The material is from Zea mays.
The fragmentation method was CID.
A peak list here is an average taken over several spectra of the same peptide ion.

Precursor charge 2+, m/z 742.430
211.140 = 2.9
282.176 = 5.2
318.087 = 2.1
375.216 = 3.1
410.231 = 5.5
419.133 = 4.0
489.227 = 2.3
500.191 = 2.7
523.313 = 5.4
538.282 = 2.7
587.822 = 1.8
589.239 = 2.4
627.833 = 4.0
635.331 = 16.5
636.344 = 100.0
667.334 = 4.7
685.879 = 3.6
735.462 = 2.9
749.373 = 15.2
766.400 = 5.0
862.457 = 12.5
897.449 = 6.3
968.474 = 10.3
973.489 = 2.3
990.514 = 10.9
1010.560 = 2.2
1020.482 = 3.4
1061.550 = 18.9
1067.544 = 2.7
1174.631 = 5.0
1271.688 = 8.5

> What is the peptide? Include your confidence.
LVPLAQLNPYLDK
Match confidence: 99%

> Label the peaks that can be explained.
m/z 211.140: int PL
m/z 282.176: int PLA
m/z 375.216: y3
m/z 410.231: int PLAQ
m/z 489.227: int PYLD
m/z 523.313: int PLAQL
m/z 538.282: y4
m/z 587.822: y10^2+
m/z 627.833: y11-NH3^2+
m/z 635.331: y5
m/z 636.344: y11^2+
m/z 685.879: y12^2+
m/z 735.462: b7
m/z 749.373: y6
m/z 862.457: y7
m/z 973.489: y8-NH3
m/z 990.514: y8
m/z 1061.550: y9
m/z 1174.631: y10
m/z 1271.688: y11

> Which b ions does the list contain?
b7.

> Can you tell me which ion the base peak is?
That's y11^2+ at m/z 636.344, in other words the last 11 residues (PLAQLNPYLDK), charge 2+.

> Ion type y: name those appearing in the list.
y3, y4, y5, y6, y7, y8, y9, y10, y11 and y12.